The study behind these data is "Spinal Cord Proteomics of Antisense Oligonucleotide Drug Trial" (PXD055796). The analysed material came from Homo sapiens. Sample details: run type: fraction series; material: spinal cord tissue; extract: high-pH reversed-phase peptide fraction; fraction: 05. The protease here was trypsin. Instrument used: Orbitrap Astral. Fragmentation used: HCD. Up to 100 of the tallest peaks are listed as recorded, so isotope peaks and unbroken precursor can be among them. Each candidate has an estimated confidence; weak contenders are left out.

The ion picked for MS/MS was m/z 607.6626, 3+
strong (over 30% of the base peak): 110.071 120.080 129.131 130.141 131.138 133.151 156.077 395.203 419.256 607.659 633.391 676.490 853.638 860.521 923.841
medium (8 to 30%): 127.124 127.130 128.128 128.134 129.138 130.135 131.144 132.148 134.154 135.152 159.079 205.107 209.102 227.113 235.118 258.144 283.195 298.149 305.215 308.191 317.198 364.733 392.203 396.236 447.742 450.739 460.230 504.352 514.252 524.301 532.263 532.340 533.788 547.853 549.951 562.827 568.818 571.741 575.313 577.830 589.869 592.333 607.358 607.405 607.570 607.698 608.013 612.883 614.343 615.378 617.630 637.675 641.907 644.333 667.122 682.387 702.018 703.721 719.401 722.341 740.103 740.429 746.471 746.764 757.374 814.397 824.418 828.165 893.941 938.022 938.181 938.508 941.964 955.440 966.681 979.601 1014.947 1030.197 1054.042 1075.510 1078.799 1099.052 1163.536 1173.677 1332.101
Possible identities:
1. (tmtpro)-NITLNFGPQHPAAH	0.99
Modified residues: a TMTpro tag on the N-terminus
Elemental formula: C76[13C]7H126N22[15N]2O22
Monoisotopic mass: 1819.9654 Da
Mass error: +0.3 ppm
Bond coverage: 12 of 13
Measured neutral mass: 1819.966 Da
Termini: one end was not made by the enzyme
Fragment annotation:
110.071,immonium H
120.080,immonium F
127.124,tag reporter
127.130,tag reporter
128.128,tag reporter
128.134,tag reporter
129.131,tag reporter
129.138,tag reporter
130.135,tag reporter
130.141,tag reporter
131.138,tag reporter
131.144,tag reporter
132.148,tag reporter
133.151,tag reporter
134.154,tag reporter
135.152,tag reporter
156.077,y_1+
209.102,y_2-H2O+
227.113,y_2+
298.149,y_3+
305.215,tag ion
395.203,y_4+
419.256,b_1+
460.230,internal-PQHP
504.352,a_2+
532.263,y_5+
532.340,b_2+
607.659,prec+++
615.378,b_3-H2O+
633.391,b_3+
746.471,b_4+
757.374,y_7+
814.397,y_8+
860.521,b_5+
1075.510,y_10+